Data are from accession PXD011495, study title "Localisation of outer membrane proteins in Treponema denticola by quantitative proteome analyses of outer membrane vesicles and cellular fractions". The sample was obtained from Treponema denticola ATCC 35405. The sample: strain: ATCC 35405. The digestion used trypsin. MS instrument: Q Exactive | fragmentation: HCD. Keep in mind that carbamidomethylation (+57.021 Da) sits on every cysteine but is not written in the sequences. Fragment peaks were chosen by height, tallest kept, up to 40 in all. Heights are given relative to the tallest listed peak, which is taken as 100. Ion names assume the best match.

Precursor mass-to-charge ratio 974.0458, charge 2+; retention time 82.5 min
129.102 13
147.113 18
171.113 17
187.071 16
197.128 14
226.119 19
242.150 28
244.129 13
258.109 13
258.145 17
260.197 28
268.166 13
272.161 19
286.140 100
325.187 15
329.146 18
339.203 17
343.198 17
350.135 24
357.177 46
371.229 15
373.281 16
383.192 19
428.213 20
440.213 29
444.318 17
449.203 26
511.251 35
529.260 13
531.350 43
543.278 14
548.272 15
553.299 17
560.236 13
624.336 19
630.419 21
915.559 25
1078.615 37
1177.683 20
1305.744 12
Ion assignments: y1 at 147.11; y2 at 260.20; y3 at 373.28; y4 at 444.32; y5 at 531.35; y6 at 630.42; y9 at 915.56; y10 at 1078.62; y11 at 1177.68; y12 at 1305.74; b2 at 187.07; b3 at 286.14; b4 at 357.18; b5 at 428.21; b6 at 529.26; y1-H2O at 129.10; b6-H2O at 511.25; b7-H2O at 624.34; a3 at 258.15; int(VA) at 171.11; int(AAT-H2O) at 226.12; int(LQ) at 242.15; int(AAT) at 244.13; int(SAI) at 272.16; int(TLQ-H2O) at 325.19; int(TLQ) at 343.20; int(YGE) at 350.14; int(VSAI) at 371.23; int(VYGE) at 449.20
Proposed peptide: ADVAATLQVYGEVVSAIIK - very strong
Modifications: none
Formula: C88H147N21O28
Matched intensity: 80%
Backbone bonds with an ion: 15 of 18
From protein: Uncharacterized protein (TDE_2734, Q73J42)
Protein's organism: Treponema denticola
Residues whose order the peaks leave open: A1-D2, G11-V13